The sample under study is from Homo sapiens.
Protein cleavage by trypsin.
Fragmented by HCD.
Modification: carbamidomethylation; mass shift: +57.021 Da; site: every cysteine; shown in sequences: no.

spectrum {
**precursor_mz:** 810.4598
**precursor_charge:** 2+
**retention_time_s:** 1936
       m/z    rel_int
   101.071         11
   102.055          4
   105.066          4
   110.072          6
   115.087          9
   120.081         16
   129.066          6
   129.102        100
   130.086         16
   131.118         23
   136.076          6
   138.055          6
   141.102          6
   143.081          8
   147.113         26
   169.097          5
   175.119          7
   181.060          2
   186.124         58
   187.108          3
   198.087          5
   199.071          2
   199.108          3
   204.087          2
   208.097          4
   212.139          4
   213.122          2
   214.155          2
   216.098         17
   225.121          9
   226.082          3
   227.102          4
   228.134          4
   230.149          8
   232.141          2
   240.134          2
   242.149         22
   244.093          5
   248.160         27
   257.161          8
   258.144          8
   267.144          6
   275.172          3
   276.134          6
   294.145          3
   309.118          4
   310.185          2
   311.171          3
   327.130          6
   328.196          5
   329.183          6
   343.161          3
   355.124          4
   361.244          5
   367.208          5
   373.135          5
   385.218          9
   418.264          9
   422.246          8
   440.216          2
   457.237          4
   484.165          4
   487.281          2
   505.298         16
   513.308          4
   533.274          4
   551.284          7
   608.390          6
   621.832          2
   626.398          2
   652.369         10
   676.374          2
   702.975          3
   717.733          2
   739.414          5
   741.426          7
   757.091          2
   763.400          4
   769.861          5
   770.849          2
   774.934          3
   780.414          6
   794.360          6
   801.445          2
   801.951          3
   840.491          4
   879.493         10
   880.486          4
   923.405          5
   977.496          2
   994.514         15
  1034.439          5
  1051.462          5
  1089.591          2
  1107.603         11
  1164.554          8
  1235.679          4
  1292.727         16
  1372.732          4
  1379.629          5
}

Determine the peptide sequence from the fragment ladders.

Precursor: m/z 810.4598; charge: 2+; neutral mass: 1618.905 Da.

y series, read from the C-terminus, beginning at water plus a proton (19.018):
y1 147.113: +128.095 = K
y2 248.160: +101.047 = T
y3 361.244: +113.084 = L/I
y4 418.264: +57.020 = G
y5 505.298: +87.034 = S
y6 652.369: +147.071 = F
y7 780.414: +128.045 = Q
y8 879.493: +99.079 = V
y9 994.514: +115.021 = D
y10 1107.603: +113.089 = L/I
y11 1235.679: +128.076 = K
End of the y ladder to MH+: 384.23 = an open gap

From a start of one proton (1.007), the b ions read from the N-terminal end:
b2 143.081: +142.074 = tentatively A + A
b4 328.196: +185.115 = perhaps G + K (order unknown)
b5 385.218: +57.022 = G
b6 513.308: +128.090 = K
b7 626.398: +113.090 = L/I
b8 741.426: +115.028 = D
b9 840.491: +99.065 = V

Reading, N- to C-terminus: [gap 142.074][gap 185.115]GKLDVQFSGLTK (unresolved stretches are given as masses). Leu and Ile weigh the same, so both are written L.

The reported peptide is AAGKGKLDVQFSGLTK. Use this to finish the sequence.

142.074: AA, 142.074 by calculation
185.115: GK, 185.116 by calculation
The whole peptide comes to 1618.904 Da, against 1618.905 measured.

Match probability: 99%
Peak assignments:
101.07: immonium Q
115.09: a2
120.08: immonium F
129.10: y1-H2O
130.09: y1-NH3
143.08: b2
147.11: y1
230.15: y2-H2O
240.13: SGL-H2O internal
248.16: y2
257.16: AGK internal
258.14: SGL internal
310.19: b4-H2O
311.17: b4-NH3
328.20: b4
343.16: DVQ internal
361.24: y3
367.21: b5-H2O
385.22: b5
418.26: y4
487.28: y5-H2O
505.30: y5
513.31: b6
608.39: b7-H2O
621.83: b13-NH3++
626.40: b7
652.37: y6
739.41: y14++
741.43: b8
763.40: y7-NH3
774.93: y15++
780.41: y7
801.45: prec-H2O++
801.95: prec-NH3++
840.49: b9
879.49: y8
977.50: y9-NH3
994.51: y9
1089.59: y10-H2O
1107.60: y10
1235.68: y11
1292.73: y12
1372.73: b14